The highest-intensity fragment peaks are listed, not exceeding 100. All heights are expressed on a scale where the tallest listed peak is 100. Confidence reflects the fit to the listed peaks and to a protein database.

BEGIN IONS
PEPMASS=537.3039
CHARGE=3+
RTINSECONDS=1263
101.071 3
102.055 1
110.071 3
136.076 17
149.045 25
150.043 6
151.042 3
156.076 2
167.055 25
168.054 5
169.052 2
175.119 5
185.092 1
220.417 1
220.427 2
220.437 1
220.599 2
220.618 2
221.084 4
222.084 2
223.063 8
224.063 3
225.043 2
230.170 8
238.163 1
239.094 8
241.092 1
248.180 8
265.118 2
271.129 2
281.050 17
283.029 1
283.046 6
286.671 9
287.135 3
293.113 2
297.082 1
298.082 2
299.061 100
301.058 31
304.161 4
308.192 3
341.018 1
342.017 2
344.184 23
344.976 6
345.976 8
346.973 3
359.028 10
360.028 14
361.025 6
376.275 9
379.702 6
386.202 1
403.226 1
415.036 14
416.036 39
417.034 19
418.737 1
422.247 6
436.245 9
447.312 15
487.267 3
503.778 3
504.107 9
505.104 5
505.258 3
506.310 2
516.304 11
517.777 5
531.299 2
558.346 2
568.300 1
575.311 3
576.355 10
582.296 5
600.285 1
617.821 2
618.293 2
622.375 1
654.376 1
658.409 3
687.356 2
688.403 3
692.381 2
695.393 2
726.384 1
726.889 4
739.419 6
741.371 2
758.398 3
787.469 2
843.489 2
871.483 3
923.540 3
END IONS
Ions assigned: 102.055 imm E | 136.076 imm Y | 230.170 tag ion | 286.671 b(3)^2+ | 344.184 b(4)^2+ | 376.275 y(1) | 379.702 b(5)^2+ | 436.245 b(6)^2+ | 447.312 y(2) | 517.777 b(7)^2+ | 531.299 parent-H2O^3+ | 558.346 y(3)-H2O | 568.300 y(8)-H2O^2+ | 576.355 y(3) | 582.296 b(8)^2+ | 617.821 b(9)^2+ | 687.356 b(4) | 739.419 y(4) | 741.371 b(5)-NH3 | 758.398 b(5) | 843.489 a(6) | 871.483 b(6) | 923.540 y(6)
Proposed peptide: (+229.16)-RADDALYEAK(+229.16) [99%]
Mods: a TMT 6/10/11-plex tag on the N-terminus and a TMT 6/10/11-plex tag on K10; Chemical formula: C65[13C]8H118N16[15N]2O22; Error: +1.3 ppm; Cleavages seen: 7 of 9; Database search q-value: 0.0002; Measured neutral mass: 1608.890 Da; Residues whose order the peaks leave open: R1-D3

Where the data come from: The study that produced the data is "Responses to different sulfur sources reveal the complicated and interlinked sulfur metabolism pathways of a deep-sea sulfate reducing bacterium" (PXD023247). Sample: Oceanidesulfovibrio marinus. Experimental condition: run type: fraction series; strain: CS1; material: cells. Protease for the digest: trypsin. How were the spectra acquired? On Q Exactive Plus, using HCD.